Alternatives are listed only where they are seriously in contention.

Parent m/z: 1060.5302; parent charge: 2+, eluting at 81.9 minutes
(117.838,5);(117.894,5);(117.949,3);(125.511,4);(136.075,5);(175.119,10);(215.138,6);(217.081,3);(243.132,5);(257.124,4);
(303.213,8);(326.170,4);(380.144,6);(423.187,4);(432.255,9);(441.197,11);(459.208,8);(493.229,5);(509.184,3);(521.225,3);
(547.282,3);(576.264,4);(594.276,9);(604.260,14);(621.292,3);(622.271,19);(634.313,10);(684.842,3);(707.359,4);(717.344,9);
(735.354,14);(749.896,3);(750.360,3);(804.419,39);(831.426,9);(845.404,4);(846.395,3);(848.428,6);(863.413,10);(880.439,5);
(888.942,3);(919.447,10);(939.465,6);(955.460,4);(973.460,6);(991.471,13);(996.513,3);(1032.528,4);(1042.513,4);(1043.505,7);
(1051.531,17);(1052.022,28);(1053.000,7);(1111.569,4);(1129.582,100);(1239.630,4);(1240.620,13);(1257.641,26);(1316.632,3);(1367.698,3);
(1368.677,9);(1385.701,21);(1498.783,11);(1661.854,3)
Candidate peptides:
1. ELTDYLQQPLDGLSDEKR	secure
Theoretical neutral mass: 2119.0433 Da
Error: +1.2 ppm
Bonds covered: 15 of 17
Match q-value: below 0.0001
Measured neutral mass: 2119.046 Da
Residues whose order the peaks leave open: E1-L2, G12-L13
Marked peaks: Imm-Y at 136.075, y1 at 175.119, a2 at 215.138, int. TD at 217.081, b2 at 243.132, int. QQ at 257.124, y2 at 303.213, b3-H2O at 326.170, int. TDY at 380.144, y3 at 432.255, b4-H2O at 441.197, b4 at 459.208, int. LTDY at 493.229, y4 at 547.282, a5 at 594.276, b5-H2O at 604.260, b5 at 622.271, y5 at 634.313, y12-NH3++ at 684.842, a6 at 707.359, b6-H2O at 717.344, b6 at 735.354, y13++ at 749.896, y7 at 804.419, y14++ at 831.426, b7-H2O at 845.404, b7 at 863.413, y15++ at 888.942, y8 at 919.447, y16++ at 939.465, b8 at 991.471, y9 at 1032.528, p-H2O++ at 1051.531, p-NH3++ at 1052.022, y10-H2O at 1111.569, y10 at 1129.582, y11-H2O at 1239.630, y11-NH3 at 1240.620, y11 at 1257.641, b11 at 1316.632, y12-H2O at 1367.698, y12-NH3 at 1368.677, y12 at 1385.701, y13 at 1498.783, y14 at 1661.854

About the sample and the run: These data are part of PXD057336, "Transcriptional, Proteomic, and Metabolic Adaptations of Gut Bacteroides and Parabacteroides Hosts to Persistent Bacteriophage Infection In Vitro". Proteolysis was carried out with trypsin. For these measurements the instrument was Orbitrap Exploris 480 and fragmentation was done by HCD.